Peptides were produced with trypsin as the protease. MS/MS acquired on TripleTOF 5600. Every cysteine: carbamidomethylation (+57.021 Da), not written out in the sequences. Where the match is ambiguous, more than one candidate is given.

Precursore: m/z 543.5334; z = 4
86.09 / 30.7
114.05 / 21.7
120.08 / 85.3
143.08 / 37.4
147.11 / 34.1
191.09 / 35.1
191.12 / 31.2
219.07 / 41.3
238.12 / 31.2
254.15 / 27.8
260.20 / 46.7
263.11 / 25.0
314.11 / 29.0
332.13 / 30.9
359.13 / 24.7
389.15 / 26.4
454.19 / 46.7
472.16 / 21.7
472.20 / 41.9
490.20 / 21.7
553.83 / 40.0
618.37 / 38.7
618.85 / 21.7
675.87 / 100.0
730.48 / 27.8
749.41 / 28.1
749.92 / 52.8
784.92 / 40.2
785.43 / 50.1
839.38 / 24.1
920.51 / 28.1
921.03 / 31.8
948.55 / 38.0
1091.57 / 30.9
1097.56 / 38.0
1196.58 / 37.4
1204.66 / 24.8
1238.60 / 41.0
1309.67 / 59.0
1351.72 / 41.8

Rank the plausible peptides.
1. (ac)-ASMGTLAFDEYGRPFLIIK (firm)

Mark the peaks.
imm L/I 86.09, imm F 120.08, y(1) 147.11, y(2) 260.20, b(3)-H2O 314.11, b(3) 332.13, b(4) 389.15, b(5) 490.20, y(9)^2 553.83, y(10)^2 618.37, y(11)^2 675.87, y(6) 730.48, y(12)^2 749.41, y(13)^2 784.92, y(16)^2 920.51

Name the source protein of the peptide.
T-complex protein 1 subunit epsilon (CCT5, P48643), residues 2 to 20.

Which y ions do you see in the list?
y1, y2, y6, y9, y10, y11, y12, y13 and y16.